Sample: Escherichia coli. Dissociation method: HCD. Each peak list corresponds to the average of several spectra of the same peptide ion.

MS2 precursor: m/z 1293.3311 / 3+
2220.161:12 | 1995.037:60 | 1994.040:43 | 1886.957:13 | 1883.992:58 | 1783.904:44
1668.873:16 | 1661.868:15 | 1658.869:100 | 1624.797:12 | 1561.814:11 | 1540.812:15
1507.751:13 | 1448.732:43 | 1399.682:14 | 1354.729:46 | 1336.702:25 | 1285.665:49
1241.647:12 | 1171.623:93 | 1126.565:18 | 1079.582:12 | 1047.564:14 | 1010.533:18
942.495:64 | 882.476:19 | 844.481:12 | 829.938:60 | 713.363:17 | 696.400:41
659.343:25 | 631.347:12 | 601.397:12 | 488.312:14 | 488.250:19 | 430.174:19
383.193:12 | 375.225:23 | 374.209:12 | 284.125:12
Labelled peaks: y3 at 375.225, y4 at 488.312, y5 at 601.397, y7 at 844.481, y10 at 1171.623, y11 at 1285.665, y12 at 1448.732, y13 at 1561.814, y14 at 1658.869, y14^2+ at 829.938, y16 at 1883.992, y16^2+ at 942.495, y18^2+ at 1047.564, b6 at 659.343, b11 at 1241.647, b12 at 1354.729, b13 at 1540.812, a6 at 631.347, int(GPE) at 284.125, int(PIY) at 374.209, int(GPEV) at 383.193, int(PIYN) at 488.250, int(PKEDLI) at 696.400, int(PQPIYN) at 713.363
Sequence: YIGPEVPKEDLIWQ[Deamidated]DPLPQPIYNPTEQDIIDLK, probability 90%
Matched intensity: 69%; Bonds covered: 15 of 32; From protein: Catalase-peroxidase (katG, P13029); Location: 422-454